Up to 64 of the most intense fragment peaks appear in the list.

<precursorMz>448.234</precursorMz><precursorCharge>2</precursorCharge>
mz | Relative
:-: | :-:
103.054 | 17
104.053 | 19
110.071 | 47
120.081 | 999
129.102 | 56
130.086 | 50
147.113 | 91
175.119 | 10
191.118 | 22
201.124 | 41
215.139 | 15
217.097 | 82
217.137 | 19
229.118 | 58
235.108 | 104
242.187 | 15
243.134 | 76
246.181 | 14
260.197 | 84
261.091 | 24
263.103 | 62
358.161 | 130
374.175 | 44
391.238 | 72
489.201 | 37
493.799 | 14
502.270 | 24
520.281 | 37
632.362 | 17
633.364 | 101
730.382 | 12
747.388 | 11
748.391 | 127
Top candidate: FDLEMLK
Match confidence: almost certain
Also possible: none in contention
Molecular formula: C41H66N8O12S
Intensity explained: 90%
Bond coverage: 6 of 6
Neutral mass: 894.453 Da
Order taken from the database: none
Labelled peaks:
immonium M	104.053
immonium F	120.081
y1-H2O	129.102
y1-NH3	130.086
y1	147.113
internal DL-CO	201.124
internal LE-CO	215.139
internal DL	229.118
a2	235.108
y2-H2O	242.187
internal LE	243.134
y2	260.197
internal EM	261.091
b2	263.103
internal DLE	358.161
internal LEM	374.175
y3	391.238
internal DLEM	489.201
y4-H2O	502.270
y4	520.281
y5	633.364
y6-H2O	730.382
y6	748.391

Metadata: enzyme=trypsin. Ion dissociation was performed by HCD.